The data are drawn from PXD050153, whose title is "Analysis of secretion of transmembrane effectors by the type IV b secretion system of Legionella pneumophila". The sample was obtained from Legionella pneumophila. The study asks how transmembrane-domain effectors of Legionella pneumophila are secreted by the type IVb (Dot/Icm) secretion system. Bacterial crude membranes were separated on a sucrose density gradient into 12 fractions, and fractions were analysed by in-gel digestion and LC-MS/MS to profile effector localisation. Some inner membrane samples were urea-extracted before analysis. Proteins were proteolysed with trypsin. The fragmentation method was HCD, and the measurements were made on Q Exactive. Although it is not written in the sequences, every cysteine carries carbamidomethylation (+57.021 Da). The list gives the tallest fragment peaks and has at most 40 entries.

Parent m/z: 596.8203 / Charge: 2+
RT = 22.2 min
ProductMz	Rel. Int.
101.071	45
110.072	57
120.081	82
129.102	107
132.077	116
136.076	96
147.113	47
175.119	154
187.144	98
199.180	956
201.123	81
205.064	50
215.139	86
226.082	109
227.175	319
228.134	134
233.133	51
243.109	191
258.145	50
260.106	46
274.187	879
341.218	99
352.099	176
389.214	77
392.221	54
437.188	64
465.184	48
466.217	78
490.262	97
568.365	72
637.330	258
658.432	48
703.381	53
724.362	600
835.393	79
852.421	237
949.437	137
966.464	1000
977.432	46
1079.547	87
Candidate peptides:
* IINQSFTDVR	high
Molecular formula: C52H85N15O17 | Precursor error: +1.1 ppm | Matched intensity: 78% | Source protein: VirK protein (C3928_04335, A0A0C9PG21) | Precursor neutral mass: 1191.626 Da | Peptide ends: one end was not made by the enzyme | Order not shown by the fragments: none
Interpreted peaks: 175.119: y1 | 274.187: y2 | 389.214: y3 | 490.262: y4 | 637.330: y5 | 724.362: y6 | 852.421: y7 | 966.464: y8 | 1079.547: y9 | 227.175: b2 | 341.218: b3 | 703.381: b6 | 835.393: y7-NH3 | 949.437: y8-NH3 | 199.180: a2 | 228.134: IN internal | 243.109: NQ internal | 101.071: Imm-Q | 120.081: Imm-F